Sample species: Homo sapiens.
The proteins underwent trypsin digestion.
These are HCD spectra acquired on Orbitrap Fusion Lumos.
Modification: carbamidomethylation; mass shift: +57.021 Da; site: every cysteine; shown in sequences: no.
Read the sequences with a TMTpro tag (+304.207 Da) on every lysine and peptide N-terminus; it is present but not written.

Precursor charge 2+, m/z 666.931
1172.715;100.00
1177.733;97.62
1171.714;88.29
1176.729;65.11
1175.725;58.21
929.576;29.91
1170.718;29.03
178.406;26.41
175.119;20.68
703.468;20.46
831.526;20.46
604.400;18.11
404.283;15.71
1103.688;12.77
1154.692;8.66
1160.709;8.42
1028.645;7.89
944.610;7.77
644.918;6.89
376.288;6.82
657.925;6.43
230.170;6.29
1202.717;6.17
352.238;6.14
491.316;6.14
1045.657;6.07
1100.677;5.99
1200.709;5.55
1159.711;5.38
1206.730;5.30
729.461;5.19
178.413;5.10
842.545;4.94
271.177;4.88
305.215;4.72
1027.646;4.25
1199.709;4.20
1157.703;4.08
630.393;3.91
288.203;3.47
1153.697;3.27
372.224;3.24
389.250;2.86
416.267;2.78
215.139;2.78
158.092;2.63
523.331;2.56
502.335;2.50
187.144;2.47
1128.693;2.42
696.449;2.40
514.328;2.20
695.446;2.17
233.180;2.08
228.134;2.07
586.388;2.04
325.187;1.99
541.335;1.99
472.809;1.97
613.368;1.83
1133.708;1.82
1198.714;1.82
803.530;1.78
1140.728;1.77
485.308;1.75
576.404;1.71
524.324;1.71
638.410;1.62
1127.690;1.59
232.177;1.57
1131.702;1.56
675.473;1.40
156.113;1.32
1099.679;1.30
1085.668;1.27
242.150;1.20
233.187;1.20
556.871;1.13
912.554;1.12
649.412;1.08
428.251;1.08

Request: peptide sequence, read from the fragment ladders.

The neutral mass calculated from the precursor m/z 666.931 and charge 2+ is 1331.847 Da.

Take water plus a proton (19.018) as the start and read the y series from the C-terminus:
y1 175.119: +156.101 = R
y2 288.203: +113.084 = L/I
y3 389.250: +101.047 = T
y4 502.335: +113.085 = L/I
y5 630.393: +128.058 = Q
y6 729.461: +99.068 = V
y7 842.545: +113.084 = L/I
y8 929.576: +87.031 = S
Spacing between the final y ion and MH+: 403.28 = V with the terminal +304.21

For the b series, read from the N-terminus and start from a proton (1.007):
b1 404.283: +403.276 = V with the terminal +304.21
b2 491.316: +87.033 = S
b3 604.400: +113.084 = L/I
b4 703.468: +99.068 = V
b5 831.526: +128.058 = Q
b6 944.610: +113.084 = L/I
b7 1045.657: +101.047 = T
Delta (MH+ - H2O - last b): 269.19 = maybe L/I + R; order not shown

The matched sequence, VSLVQLTLR, has a theoretical mass of 1331.846 Da. The mass differences alone cannot distinguish L from I.

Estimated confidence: 0.99
Explained peaks:
158.092,y1-17
175.119,y1
271.177,y2-17
288.203,y2
305.215,tag ion
372.224,y3-17
376.288,a1
389.250,y3
404.283,b1
428.251,int(SLVQ)
485.308,y4-17
491.316,b2
502.335,y4
576.404,a3
586.388,b3-18
604.400,b3
613.368,y5-17
630.393,y5
657.925,parent-18^2
675.473,a4
703.468,b4
729.461,y6
803.530,a5
831.526,b5
842.545,y7
912.554,y8-17
929.576,y8
944.610,b6
1027.646,b7-18
1045.657,b7
1140.728,b8-18